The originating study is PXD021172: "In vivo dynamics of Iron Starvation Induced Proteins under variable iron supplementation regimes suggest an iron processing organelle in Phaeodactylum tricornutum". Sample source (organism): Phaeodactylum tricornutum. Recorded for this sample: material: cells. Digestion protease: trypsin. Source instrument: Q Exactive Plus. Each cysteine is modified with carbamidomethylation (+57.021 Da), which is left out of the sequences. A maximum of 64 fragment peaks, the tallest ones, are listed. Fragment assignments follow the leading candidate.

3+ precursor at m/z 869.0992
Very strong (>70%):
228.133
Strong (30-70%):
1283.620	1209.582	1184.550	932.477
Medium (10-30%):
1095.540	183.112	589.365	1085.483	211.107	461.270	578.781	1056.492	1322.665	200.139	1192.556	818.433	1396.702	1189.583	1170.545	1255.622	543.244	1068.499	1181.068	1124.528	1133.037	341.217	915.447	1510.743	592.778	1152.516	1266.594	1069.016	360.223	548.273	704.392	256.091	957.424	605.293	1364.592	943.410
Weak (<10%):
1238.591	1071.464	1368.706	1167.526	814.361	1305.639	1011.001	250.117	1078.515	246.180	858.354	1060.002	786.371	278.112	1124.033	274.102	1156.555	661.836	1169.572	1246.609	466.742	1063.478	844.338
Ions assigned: a2+ (200.14), b2-NH3+ (211.11), b2+ (228.13), y2+ (246.18), internal NY-CO (250.12), internal NY (278.11), b3+ (341.22), y3+ (360.22), y4+ (461.27), y8++ (466.74), b9++ (543.24), y9++ (548.27), y5+ (589.37), b10++ (592.78), y10++ (605.29), y11++ (661.84), y6+ (704.39), b7+ (814.36), y7+ (818.43), y8-NH3+ (915.45), y8+ (932.48), y17++ (1011.00), y18-NH3++ (1060.00), y9-NH3+ (1078.52), b9+ (1085.48), y9+ (1095.54), y19-H2O++ (1124.03), y19-NH3++ (1124.53), y19++ (1133.04), a10+ (1156.56), b10-NH3+ (1167.53), y20-NH3++ (1181.07), b10+ (1184.55), y20++ (1189.58), y10-NH3+ (1192.56), y10+ (1209.58), y21++ (1246.61), a11+ (1255.62), b11-NH3+ (1266.59), b11+ (1283.62), y11-NH3+ (1305.64), y11+ (1322.67), a12+ (1368.71), b12+ (1396.70), b13+ (1510.74)
Peptide call: LNLEDNDRDVVINYNNDKTNVK
Assignment confidence: 99%
Elemental formula: C109H177N33O41; Theoretical neutral mass: 2604.2780 Da; Precursor error: -0.8 ppm; Share of listed intensity explained: 78%; Cleavages seen: 17 of 21; Residues whose order the peaks leave open: E4-D5, N6-D7, R8-D9, V21-K22